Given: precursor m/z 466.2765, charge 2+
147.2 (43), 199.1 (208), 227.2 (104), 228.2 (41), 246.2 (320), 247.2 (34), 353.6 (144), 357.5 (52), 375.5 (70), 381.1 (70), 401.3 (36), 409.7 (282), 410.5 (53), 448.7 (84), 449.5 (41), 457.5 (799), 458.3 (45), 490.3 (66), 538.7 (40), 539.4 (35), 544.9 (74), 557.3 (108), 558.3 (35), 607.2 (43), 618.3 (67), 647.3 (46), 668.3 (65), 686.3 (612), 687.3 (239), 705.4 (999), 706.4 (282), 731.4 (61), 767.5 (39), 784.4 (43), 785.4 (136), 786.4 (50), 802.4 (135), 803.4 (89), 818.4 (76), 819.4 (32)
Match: LLSKDEVK [0.99]
Mods: none
Formula: C41H74N10O14
Monoisotopic mass: 930.5386 Da
Error: -0.2 ppm
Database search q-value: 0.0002
Protein: Cytochrome c oxidase subunit 4 (BEMITA_LOCUS8931, A0A9P0AEP5)
Organism: Bemisia tabaci
Order not fixed by the main ion series: none
Peak identities: 147.2: y1, 199.1: a2, 227.2: b2, 246.2: y2, 353.6: y6 2+, 409.7: y7 2+, 457.5: prec-H2O 2+, 490.3: y4, 539.4: b5-H2O, 557.3: b5, 558.3: b5 M+1, 618.3: y5, 668.3: b6-H2O, 686.3: b6, 705.4: y6, 706.4: y6 M+1, 767.5: b7-H2O, 785.4: b7, 786.4: b7 M+1, 818.4: y7, 819.4: y7 M+1

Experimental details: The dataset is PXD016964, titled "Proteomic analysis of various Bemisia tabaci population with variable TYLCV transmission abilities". The material is from Bemisia tabaci. Recorded for this sample: material: whole adult insects; medium: cotton seedlings. Proteins were subjected to digestion with trypsin. MS used: LTQ Orbitrap Velos. Fragment masses are of low resolution, good to about 0.5 m/z.